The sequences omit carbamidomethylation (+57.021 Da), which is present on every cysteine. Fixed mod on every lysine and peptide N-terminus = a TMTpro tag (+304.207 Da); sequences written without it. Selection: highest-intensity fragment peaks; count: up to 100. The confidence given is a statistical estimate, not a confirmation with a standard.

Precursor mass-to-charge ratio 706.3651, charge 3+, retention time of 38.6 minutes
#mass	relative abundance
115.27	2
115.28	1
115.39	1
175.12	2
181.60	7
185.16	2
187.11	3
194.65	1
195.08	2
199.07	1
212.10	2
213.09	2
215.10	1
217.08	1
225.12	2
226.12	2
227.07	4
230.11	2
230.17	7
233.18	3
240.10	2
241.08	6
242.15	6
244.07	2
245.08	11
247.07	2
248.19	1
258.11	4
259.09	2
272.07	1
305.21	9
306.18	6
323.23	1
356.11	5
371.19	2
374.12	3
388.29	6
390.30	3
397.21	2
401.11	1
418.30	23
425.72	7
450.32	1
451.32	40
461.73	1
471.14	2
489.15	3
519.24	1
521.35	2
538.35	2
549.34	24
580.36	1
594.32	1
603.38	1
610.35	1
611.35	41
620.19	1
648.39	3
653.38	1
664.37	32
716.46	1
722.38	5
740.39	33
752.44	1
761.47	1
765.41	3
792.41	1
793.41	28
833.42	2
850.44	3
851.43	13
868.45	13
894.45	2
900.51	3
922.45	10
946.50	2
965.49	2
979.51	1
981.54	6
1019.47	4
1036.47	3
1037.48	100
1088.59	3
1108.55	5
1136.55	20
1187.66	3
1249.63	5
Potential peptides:
1. LMDEEDVLQECK (0.99)
Mods: only the fixed ones | Formula: C77[13C]14H151N17[15N]4O31S2 | Calculated mass: 2116.0677 Da | Precursor mass error: +2.7 ppm | Bonds covered: 11 of 11 | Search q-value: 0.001 | Protein match: Serine/threonine-protein phosphatase 6 regulatory subunit 3 (Ppp6r3, Q922D4) | Residues: 27-38 | Taxon: Mus musculus | Precursor neutral mass: 2116.073 Da | Termini: one end was not made by the enzyme
Ions assigned:
187.11  internal DV-CO
215.10  internal DV
217.08  internal DE-CO
227.07  internal DE-H2O
230.11  internal QE-CO
240.10  internal QE-H2O
241.08  internal EE-H2O
242.15  internal LQ
245.08  internal DE
247.07  internal MD
258.11  internal QE
259.09  internal EE
305.21  cleaved tag
306.18  y2++
356.11  internal DEE-H2O
371.19  internal LQE
374.12  internal DEE
390.30  a1
418.30  b1
425.72  y4-H2O++
451.32  y1
489.15  internal DEED
521.35  a2
549.34  b2
594.32  y2-NH3
611.35  y2
664.37  b3
722.38  y3-H2O
740.39  y3
765.41  a4
793.41  b4
850.44  y4-H2O
851.43  y4-NH3
868.45  y4
894.45  a5
922.45  b5
981.54  y5
1019.47  b6-H2O
1037.48  b6
1108.55  a7
1136.55  b7
1249.63  b8

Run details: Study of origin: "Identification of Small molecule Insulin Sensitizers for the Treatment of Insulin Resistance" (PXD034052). The sample was prepared from Mus musculus. Conditions of this sample: multiplex: pooled TMTpro-16plex channels of mixed experimental conditions. Protein cleavage by trypsin. Fragment spectra were generated by HCD and measured on Orbitrap Eclipse.